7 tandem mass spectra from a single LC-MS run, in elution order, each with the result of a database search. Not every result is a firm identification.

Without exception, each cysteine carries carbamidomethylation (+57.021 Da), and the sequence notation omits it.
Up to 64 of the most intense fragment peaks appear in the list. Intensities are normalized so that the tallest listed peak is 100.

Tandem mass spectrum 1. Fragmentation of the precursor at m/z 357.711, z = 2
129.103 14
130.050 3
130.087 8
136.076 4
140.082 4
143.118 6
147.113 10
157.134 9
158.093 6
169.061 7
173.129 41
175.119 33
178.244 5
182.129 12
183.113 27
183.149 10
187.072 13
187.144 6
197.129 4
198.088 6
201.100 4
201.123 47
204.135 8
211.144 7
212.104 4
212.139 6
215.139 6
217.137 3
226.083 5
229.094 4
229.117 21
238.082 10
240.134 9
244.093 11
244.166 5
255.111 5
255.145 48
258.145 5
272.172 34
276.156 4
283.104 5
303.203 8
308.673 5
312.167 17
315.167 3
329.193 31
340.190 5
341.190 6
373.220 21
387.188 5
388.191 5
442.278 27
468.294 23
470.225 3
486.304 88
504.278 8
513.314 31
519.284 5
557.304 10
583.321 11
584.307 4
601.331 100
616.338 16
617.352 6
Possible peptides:
- PNTVVGK (prob. 50%)
- other (prob. 50%)
Neutral mass: 713.407 Da
Matched peaks:
129.103: y1-H2O
130.087: y1-NH3
147.113: y1
204.135: y2
212.104: b2
303.203: y3

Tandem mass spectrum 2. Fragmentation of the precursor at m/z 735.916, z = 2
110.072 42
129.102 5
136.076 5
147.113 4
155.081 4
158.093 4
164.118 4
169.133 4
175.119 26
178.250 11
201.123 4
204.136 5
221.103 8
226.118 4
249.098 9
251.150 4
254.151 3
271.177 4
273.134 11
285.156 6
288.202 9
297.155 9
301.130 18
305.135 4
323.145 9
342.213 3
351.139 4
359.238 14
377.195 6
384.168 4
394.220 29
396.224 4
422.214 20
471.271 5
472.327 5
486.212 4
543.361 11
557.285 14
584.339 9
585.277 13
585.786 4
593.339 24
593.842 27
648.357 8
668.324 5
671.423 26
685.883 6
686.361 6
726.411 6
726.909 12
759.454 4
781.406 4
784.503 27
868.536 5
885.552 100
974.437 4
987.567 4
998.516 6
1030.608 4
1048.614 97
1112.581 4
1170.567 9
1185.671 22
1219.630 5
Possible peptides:
- VGQHYTIQAIAIR via the M+1 peak (prob. 99%)
Calculated mass: 1468.8150 Da
Neutral mass: 1469.817 Da (M+1 peak)
Matched peaks:
110.072: Imm-H
129.102: a2
136.076: Imm-Y
158.093: y1-NH3
175.119: y1
271.177: y2-NH3
273.134: int HY-CO
285.156: b3
288.202: y2
301.130: int HY
323.145: int GQH
342.213: y3-NH3
359.238: y3
394.220: a4
422.214: b4
472.327: y4
486.212: int GQHY
543.361: y5
557.285: a5
584.339: y10-H2O²⁺
585.277: b5
593.339: y10²⁺
593.842: y10²⁺ isotope
648.357: b12²⁺
671.423: y6
685.883: y12²⁺
726.411: precursor-H2O²⁺
726.909: precursor-NH3²⁺
781.406: b7-H2O
784.503: y7
885.552: y8
998.516: b9
1030.608: y9-H2O
1048.614: y9
1185.671: y10

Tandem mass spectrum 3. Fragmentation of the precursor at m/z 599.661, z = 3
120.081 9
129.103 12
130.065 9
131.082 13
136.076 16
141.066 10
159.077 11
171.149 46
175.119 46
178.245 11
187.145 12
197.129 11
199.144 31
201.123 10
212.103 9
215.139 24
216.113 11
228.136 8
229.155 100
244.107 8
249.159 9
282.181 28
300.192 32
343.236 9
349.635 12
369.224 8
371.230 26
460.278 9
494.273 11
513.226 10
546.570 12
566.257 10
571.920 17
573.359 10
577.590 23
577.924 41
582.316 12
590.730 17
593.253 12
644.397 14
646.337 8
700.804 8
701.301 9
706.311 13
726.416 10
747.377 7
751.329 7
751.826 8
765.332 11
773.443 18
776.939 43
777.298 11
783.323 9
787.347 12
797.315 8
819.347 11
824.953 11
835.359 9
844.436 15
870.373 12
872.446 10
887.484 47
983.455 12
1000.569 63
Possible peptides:
- GWTQIRPIPTYNPPR via the M+1 peak (prob. 99%)
Calculated mass: 1794.9529 Da
Neutral mass: 1795.961 Da (M+1 peak)
Matched peaks:
136.076: Imm-Y
175.119: y1
216.113: a2
244.107: b2
369.224: y3
646.337: y5
726.416: y12²⁺
747.377: y6
776.939: y13²⁺
844.436: y7

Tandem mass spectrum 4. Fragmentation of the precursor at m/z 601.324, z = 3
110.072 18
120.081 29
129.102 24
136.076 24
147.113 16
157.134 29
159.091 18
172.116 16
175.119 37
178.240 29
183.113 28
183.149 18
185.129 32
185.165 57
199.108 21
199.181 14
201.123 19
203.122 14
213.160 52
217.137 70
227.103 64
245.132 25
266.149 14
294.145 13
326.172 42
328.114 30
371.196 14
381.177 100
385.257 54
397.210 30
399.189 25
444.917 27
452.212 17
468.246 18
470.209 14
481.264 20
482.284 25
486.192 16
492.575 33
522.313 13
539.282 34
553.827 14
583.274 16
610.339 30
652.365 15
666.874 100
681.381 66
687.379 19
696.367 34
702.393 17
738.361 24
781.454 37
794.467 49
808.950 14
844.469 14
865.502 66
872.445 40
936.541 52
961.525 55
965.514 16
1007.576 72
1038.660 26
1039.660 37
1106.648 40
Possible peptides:
- LVLPDDWPDNLHPLR via the M+2 peak (prob. 75%)
- other (prob. 25%)
Neutral mass: 1800.950 Da (M+2 peak)
Matched peaks:
110.072: Imm-H
159.091: Imm-W
175.119: y1
185.165: a2
213.160: b2
385.257: y3
481.264: y8²⁺
522.313: y4
961.525: y8

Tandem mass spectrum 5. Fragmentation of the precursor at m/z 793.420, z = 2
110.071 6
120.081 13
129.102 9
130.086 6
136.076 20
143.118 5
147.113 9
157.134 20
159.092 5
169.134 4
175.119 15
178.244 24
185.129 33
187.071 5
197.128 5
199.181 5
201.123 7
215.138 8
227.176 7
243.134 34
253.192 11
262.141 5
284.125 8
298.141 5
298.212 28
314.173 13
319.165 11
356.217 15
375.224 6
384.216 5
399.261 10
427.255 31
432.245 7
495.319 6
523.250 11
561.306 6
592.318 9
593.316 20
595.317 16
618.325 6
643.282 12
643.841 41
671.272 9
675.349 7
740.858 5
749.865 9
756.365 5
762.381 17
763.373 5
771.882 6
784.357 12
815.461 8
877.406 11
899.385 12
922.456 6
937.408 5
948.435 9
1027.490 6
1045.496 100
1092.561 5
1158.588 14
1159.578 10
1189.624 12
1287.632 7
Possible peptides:
- ALLELPADSGGWLDK via the M+1 peak (prob. 99%)
Calculated mass: 1583.8195 Da
Neutral mass: 1584.825 Da (M+1 peak)
Matched peaks:
129.102: y1-H2O
130.086: y1-NH3
147.113: y1
157.134: a2
159.092: Imm-W
185.129: b2
187.071: int AD
199.181: int LL-CO
215.138: int LE-CO
227.176: int LL
243.134: int LE
262.141: y2
284.125: int PAD
298.212: b3
356.217: int LLE
375.224: y3
399.261: a4
427.255: b4
523.250: y10²⁺
561.306: y4
618.325: y5
675.349: y6
762.381: y7
877.406: y8
948.435: y9
1027.490: y10-H2O
1045.496: y10
1158.588: y11
1287.632: y12

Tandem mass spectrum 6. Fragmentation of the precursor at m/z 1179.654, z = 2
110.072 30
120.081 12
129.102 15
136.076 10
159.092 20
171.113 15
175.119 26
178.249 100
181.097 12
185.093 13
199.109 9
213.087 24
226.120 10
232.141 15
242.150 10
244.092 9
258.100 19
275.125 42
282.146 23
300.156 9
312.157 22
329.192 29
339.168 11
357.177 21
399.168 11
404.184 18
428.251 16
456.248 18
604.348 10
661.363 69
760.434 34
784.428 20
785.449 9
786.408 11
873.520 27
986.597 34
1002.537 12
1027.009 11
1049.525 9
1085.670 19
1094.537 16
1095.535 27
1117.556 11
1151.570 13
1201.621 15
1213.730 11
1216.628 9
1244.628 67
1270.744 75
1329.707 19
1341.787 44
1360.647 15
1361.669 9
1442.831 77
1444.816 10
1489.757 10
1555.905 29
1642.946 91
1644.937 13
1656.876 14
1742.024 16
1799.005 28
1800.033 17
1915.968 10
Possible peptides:
- GAMPTTGVSLTAGQVLLVGSATLGR via the M+1 peak (prob. 99%)
Calculated mass: 2356.2784 Da
Neutral mass: 2357.293 Da (M+1 peak)
Matched peaks:
171.113: int LG
175.119: y1
181.097: int PT-H2O
199.109: int PT
232.141: y2
282.146: int PTT-H2O
300.156: int PTT
357.177: int PTTG
456.248: int PTTGV
604.348: y6
661.363: y7
760.434: y8
873.520: y9
986.597: y10
1085.670: y11
1213.730: y12
1270.744: y13
1341.787: y14
1442.831: y15
1555.905: y16
1642.946: y17
1742.024: y18

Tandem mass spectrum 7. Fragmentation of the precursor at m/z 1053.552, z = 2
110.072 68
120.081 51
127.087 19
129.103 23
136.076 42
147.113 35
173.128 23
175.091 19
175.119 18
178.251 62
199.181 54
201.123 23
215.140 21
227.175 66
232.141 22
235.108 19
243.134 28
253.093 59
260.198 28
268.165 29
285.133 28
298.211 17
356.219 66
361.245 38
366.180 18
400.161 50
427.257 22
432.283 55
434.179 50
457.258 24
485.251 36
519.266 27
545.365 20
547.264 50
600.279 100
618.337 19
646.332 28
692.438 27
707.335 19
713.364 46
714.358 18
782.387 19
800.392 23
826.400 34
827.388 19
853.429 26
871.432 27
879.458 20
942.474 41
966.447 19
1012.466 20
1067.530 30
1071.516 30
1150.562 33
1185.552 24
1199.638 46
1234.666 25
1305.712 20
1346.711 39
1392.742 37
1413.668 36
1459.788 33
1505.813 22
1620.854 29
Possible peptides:
- SLFHDLSAAENLDFIATLK via the M+1 peak (prob. 99%)
Calculated mass: 2104.0841 Da
Neutral mass: 2105.089 Da (M+1 peak)
Matched peaks:
110.072: Imm-H
120.081: Imm-F
129.103: y1-H2O
147.113: y1
173.128: a2
201.123: b2
215.140: int TL
253.093: int HD
260.198: y2
285.133: int FH
361.245: y3
366.180: int HDL
400.161: int FHD
432.283: y4
457.258: a4
485.251: b4
545.365: y5
600.279: b5
692.438: y6
707.335: b13²⁺
713.364: b6
782.387: b7-H2O
800.392: b7
853.429: b8-H2O
871.432: b8
879.458: y16²⁺
942.474: b9
1071.516: b10
1185.552: b11
1234.666: y11
1305.712: y12
1392.742: y13
1413.668: b13
1505.813: y14
1620.854: y15

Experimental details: The biological material was derived from Moorella thermoacetica ATCC 39073. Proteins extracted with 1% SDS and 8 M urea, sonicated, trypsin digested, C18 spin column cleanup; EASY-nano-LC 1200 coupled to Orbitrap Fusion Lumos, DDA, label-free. Recorded for this sample: strain: ATCC 39073. The digesting enzyme was trypsin. Instrument: Orbitrap Fusion Lumos, HCD.